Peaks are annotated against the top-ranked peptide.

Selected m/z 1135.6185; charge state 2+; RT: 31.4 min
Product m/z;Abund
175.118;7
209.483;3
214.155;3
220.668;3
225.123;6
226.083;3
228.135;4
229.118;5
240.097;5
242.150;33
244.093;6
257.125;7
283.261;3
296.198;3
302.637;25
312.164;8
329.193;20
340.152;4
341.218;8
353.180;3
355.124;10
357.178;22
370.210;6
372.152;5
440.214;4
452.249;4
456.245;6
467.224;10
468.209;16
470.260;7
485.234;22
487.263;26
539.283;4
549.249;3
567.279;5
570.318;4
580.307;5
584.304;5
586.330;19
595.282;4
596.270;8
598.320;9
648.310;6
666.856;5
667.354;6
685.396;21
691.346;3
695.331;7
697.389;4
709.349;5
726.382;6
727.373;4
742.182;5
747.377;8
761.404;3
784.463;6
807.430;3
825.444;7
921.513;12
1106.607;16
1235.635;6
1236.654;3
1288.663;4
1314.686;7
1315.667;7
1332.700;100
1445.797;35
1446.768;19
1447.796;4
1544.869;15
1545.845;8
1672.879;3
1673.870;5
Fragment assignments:
175.12  y1 +R
329.19  y3 +PG
487.26  y5 +GT
586.33  y6 +V
685.40  y7 +V
784.46  y8 +V
921.51  y9 +H
1106.61  y11 +GQ
1235.64  y12 +E
1332.70  y13 +P
666.86  y13²⁺
1445.80  y14 +L
1544.87  y15 +V
242.15  b2 +LQ
370.21  b3 +Q
485.23  b4 +D
598.32  b5 +L
726.38  b6 +Q
825.44  b7 +V
312.16  y3-NH3
1314.69  y13-H2O
1315.67  y13-NH3
225.12  b2-NH3
353.18  b3-NH3
467.22  b4-H2O
468.21  b4-NH3
580.31  b5-H2O
709.35  b6-NH3
807.43  b7-H2O
214.16  a2
228.14  internal QV
229.12  internal DL
244.09  internal QD
257.13  internal QQ
341.22  internal LQV
357.18  internal QDL
372.15  internal QQD
456.25  internal DLQV
648.31  internal PEGQHV
667.35  y13²⁺ M+1
Best match: LQQDLQVLPEGQHVVVGTPGR
Estimated probability: 99%
Mass error: +2.0 ppm | Share of listed intensity explained: 73% | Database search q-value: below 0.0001 | Precursor neutral mass: 2269.222 Da | Order not shown by the fragments: L1-Q2, G11-Q12, G17-T18, P19-G20

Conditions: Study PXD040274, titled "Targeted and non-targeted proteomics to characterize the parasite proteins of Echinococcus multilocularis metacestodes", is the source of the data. Sample origin: Echinococcus multilocularis. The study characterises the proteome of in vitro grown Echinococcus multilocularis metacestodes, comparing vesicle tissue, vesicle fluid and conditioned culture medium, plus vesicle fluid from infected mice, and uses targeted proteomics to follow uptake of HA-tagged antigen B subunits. Sample conditions: material: metacestode vesicle tissue; method: nanoLC C18, Q Exactive, data-dependent label-free. The digest was prepared with trypsin. Fragmentation was done with HCD.